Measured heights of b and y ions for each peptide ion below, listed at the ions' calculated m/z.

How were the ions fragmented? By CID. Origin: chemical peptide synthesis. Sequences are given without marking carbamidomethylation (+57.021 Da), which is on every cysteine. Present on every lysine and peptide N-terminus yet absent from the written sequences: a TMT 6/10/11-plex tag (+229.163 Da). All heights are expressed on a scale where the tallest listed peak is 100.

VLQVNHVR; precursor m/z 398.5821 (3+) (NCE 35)
add_peak(525.289, 100) (y4)
add_peak(570.381, 84) (b3)
add_peak(442.323, 67) (b2)
add_peak(411.246, 59) (y3)
add_peak(175.119, 40) (y1)
add_peak(460.779, 35) (b6 2+)
add_peak(624.358, 35) (y5)
add_peak(274.187, 32) (y2)
add_peak(376.712, 27) (y6 2+)
add_peak(312.682, 26) (y5 2+)
add_peak(510.314, 24) (b7 2+)
add_peak(263.148, 22) (y4 2+)
add_peak(329.239, 22) (b1)
add_peak(669.450, 20) (b4)
add_peak(206.127, 15) (y3 2+)
add_peak(783.493, 9) (b5)
add_peak(433.254, 6) (y7 2+)
add_peak(752.416, 1) (y6)

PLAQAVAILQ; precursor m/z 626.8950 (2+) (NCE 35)
add_peak(993.629, 100) (b8)
add_peak(1106.714, 57) (b9)
add_peak(260.160, 43) (y2)
add_peak(880.545, 38) (b7)
add_peak(809.508, 28) (b6)
add_peak(444.282, 21) (y4)
add_peak(373.245, 9) (y3)
add_peak(440.307, 6) (b2)
add_peak(511.344, 6) (b3)
add_peak(543.350, 6) (y5)
add_peak(614.387, 6) (y6)
add_peak(710.440, 6) (b5)
add_peak(639.403, 4) (b4)
add_peak(742.446, 4) (y7)

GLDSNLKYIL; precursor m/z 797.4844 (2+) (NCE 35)
add_peak(731.937, 100) (b9 2+)
add_peak(675.395, 86) (b8 2+)
add_peak(765.507, 52) (y4)
add_peak(515.303, 51) (b3)
add_peak(593.863, 41) (b7 2+)
add_peak(1079.666, 36) (y7)
add_peak(716.378, 11) (b5)
add_peak(400.276, 8) (b2)
add_peak(829.462, 6) (b6)
add_peak(1194.693, 6) (y8)
add_peak(654.392, 5) (y9 2+)
add_peak(992.634, 4) (y6)
add_peak(287.192, 3) (b1)
add_peak(878.591, 3) (y5)
add_peak(1307.777, 3) (y9)
add_peak(408.249, 2) (y3)
add_peak(540.337, 2) (y7 2+)
add_peak(602.335, 2) (b4)

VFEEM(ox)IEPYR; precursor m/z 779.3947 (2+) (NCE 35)
add_peak(435.235, 100) (y3)
add_peak(1123.554, 75) (b7)
add_peak(734.392, 50) (b4)
add_peak(1229.551, 50) (y9)
add_peak(329.239, 25) (b1)
add_peak(605.350, 25) (b3)

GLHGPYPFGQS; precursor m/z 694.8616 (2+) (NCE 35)
add_peak(854.472, 100) (b6)
add_peak(535.251, 93) (y5)
add_peak(642.340, 90) (b10 2+)
add_peak(537.335, 65) (b3)
add_peak(549.800, 34) (b8 2+)
add_peak(852.389, 30) (y8)
add_peak(427.740, 24) (b6 2+)
add_peak(578.311, 19) (b9 2+)
add_peak(594.356, 19) (b4)
add_peak(400.276, 10) (b2)
add_peak(795.367, 6) (y7)
add_peak(989.448, 6) (y9)
add_peak(476.266, 5) (b7 2+)
add_peak(1155.615, 5) (b9)
add_peak(346.208, 4) (b5 2+)
add_peak(287.192, 3) (b1)
add_peak(1098.593, 3) (b8)
add_peak(291.130, 2) (y3)
add_peak(438.198, 2) (y4)
add_peak(951.525, 1) (b7)
add_peak(1102.532, 1) (y10)

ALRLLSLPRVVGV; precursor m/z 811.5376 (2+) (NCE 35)
add_peak(752.998, 100) (b12 2+)
add_peak(604.896, 60) (y11 2+)
add_peak(625.419, 49) (b9 2+)
add_peak(724.487, 33) (b11 2+)
add_peak(996.677, 33) (b7)
add_peak(1052.683, 31) (y10)
add_peak(626.398, 29) (y6)
add_peak(739.482, 29) (y7)
add_peak(661.438, 16) (y12 2+)
add_peak(796.561, 16) (b5)
add_peak(939.599, 16) (y9)
add_peak(547.368, 15) (b8 2+)
add_peak(826.515, 15) (y8)
add_peak(570.393, 13) (b3)
add_peak(674.953, 13) (b10 2+)
add_peak(883.593, 13) (b6)
add_peak(470.303, 11) (y9 2+)
add_peak(1447.967, 11) (b11)
add_peak(683.477, 9) (b4)
add_peak(301.207, 7) (b1)
add_peak(414.291, 7) (b2)
add_peak(498.842, 7) (b7 2+)
add_peak(442.300, 5) (b6 2+)
add_peak(526.845, 4) (y10 2+)
add_peak(529.346, 4) (y5)
add_peak(1208.784, 4) (y11)
add_peak(413.761, 2) (y8 2+)
add_peak(1093.729, 2) (b8)
add_peak(1321.868, 2) (y12)
add_peak(1348.899, 2) (b10)

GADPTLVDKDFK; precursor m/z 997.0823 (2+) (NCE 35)
add_peak(1520.909, 100) (y9)
add_peak(473.256, 80) (b3)
add_peak(760.958, 74) (y9 2+)
add_peak(523.344, 33) (y2)
add_peak(1470.820, 29) (b10)
add_peak(735.914, 12) (b10 2+)
add_peak(883.509, 9) (b7)
add_peak(784.440, 6) (b6)
add_peak(1110.656, 6) (y5)
add_peak(1635.936, 6) (y10)
add_peak(358.229, 5) (b2)
add_peak(376.276, 5) (y1)
add_peak(998.536, 5) (b8)
add_peak(809.448, 4) (b11 2+)
add_peak(1209.724, 4) (y6)
add_peak(1617.889, 4) (b11)
add_peak(638.371, 3) (y3)
add_peak(853.990, 3) (y11 2+)
add_peak(661.908, 2) (y7 2+)
add_peak(678.400, 2) (b9 2+)
add_peak(818.472, 2) (y10 2+)
add_peak(1322.808, 2) (y7)
add_peak(1355.793, 2) (b9)
add_peak(287.192, 1) (b1)
add_peak(671.356, 1) (b5)
add_peak(1423.856, 1) (y8)

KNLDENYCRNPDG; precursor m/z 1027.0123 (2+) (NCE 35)
add_peak(989.496, 100) (b12 2+)
add_peak(929.582, 34) (b4)
add_peak(1124.443, 20) (y9)
add_peak(883.456, 15) (b10 2+)
add_peak(995.400, 9) (y8)
add_peak(826.435, 8) (b9 2+)
add_peak(587.428, 4) (b1)
add_peak(701.471, 3) (b2)
add_peak(931.983, 3) (b11 2+)
add_peak(1058.625, 3) (b5)
add_peak(1239.469, 3) (y10)
add_peak(814.555, 2) (b3)
add_peak(1172.668, 2) (b6)
add_peak(1335.731, 2) (b7)
add_peak(1466.596, 2) (y12)
add_peak(668.369, 1) (b7 2+)
add_peak(718.294, 1) (y6)
add_peak(748.384, 1) (b8 2+)
add_peak(881.357, 1) (y7)
add_peak(1352.554, 1) (y11)